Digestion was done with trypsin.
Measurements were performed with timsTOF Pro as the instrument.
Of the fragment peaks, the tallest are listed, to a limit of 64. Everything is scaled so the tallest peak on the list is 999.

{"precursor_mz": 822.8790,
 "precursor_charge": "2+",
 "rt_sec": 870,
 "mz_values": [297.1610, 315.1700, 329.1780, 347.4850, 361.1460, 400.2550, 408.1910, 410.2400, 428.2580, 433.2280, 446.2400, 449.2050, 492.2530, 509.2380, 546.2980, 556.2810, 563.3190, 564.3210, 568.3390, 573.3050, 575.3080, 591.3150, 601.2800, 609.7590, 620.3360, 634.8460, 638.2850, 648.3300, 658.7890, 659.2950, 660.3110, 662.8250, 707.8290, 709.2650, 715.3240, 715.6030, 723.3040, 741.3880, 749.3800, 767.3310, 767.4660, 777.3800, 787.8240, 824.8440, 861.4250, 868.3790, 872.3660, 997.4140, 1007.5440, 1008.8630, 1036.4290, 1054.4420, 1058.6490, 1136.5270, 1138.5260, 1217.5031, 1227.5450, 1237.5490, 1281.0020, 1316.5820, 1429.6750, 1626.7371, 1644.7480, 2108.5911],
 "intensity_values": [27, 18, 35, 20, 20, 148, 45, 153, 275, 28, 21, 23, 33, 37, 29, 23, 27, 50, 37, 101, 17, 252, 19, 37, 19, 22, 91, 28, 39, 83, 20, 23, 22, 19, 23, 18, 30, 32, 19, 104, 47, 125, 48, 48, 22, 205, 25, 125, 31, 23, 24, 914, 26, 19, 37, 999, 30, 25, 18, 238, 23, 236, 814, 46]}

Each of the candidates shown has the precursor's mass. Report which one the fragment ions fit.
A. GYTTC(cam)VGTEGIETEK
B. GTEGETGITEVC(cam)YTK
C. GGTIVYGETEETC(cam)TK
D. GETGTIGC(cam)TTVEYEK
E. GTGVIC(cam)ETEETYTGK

C, sequence GGTIVYGETEETC(cam)TK. Count the b and y ions that match: 0 for A, 0 for B, 19 for C, 0 for D and 5 for E.

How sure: 99%
Annotation: 408.1910 [y3]; 509.2380 [y4]; 638.2850 [y5]; 767.3310 [y6]; 868.3790 [y7]; 997.4140 [y8]; 1054.4420 [y9]; 1217.5031 [y10]; 1316.5820 [y11]; 658.7890 [y11²⁺]; 1429.6750 [y12]; 715.3240 [y12²⁺]; 329.1780 [b4]; 428.2580 [b5]; 591.3150 [b6]; 648.3300 [b7]; 777.3800 [b8]; 1136.5270 [b11]; 1237.5490 [b12]; 1036.4290 [y9-H2O]; 410.2400 [b5-H2O]; 573.3050 [b6-H2O]; 400.2550 [a5]; 563.3190 [a6]; 749.3800 [a8]; 1644.7480 [precursor]; 449.2050 [internal VYGE]